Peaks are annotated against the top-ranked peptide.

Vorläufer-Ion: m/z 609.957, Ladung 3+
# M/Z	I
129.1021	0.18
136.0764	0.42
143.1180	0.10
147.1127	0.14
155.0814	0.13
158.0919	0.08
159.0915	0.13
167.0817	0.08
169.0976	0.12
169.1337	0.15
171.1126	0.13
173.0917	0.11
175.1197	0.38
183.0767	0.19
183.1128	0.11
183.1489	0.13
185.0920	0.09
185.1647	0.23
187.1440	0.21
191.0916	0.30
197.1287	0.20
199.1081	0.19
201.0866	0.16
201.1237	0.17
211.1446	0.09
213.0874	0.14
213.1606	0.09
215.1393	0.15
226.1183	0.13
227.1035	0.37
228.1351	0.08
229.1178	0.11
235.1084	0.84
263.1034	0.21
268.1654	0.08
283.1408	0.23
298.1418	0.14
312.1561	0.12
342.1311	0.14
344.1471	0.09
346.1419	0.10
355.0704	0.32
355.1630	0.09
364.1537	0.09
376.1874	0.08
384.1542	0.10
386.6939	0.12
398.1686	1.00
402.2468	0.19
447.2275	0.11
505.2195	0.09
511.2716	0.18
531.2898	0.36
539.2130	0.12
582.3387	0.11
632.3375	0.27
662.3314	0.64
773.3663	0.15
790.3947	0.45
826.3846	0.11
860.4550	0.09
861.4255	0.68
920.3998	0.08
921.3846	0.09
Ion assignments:
175.1197: y1
402.2468: y3
531.2898: y4
662.3314: y5
790.3947: y6
861.4255: y7
263.1034: b2
364.1537: b3
158.0919: y1-NH3
773.3663: y6-NH3
386.6939: y6-H2O++
346.1419: b3-H2O
235.1084: a2
344.1471: int. LDD
376.1874: int. DFL
447.2275: int. DFLA
Match: DFTLDDFLAQMEQVR (99%)
Modified residues: none; Molecular formula: C80H122N20O27S; Bond coverage: 8 of 14; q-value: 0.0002; Protein match: Signal recognition particle protein (ffh, A0ABY3YXF2); Residues: 332-346; Protein's organism: Streptomyces rimosus; Stretches of unproven order: D1-F2, L4-L8, Q13-V14

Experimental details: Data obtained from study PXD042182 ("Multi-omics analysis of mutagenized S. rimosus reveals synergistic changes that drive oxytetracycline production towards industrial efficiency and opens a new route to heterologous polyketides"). This sample is of Streptomyces rimosus subsp. rimosus origin. Conditions of this sample: material: cells. Digestion protease: trypsin. Data were collected on Q Exactive HF. Processing: isotope clusters collapsed and converted to charge 1; other peaks left as measured.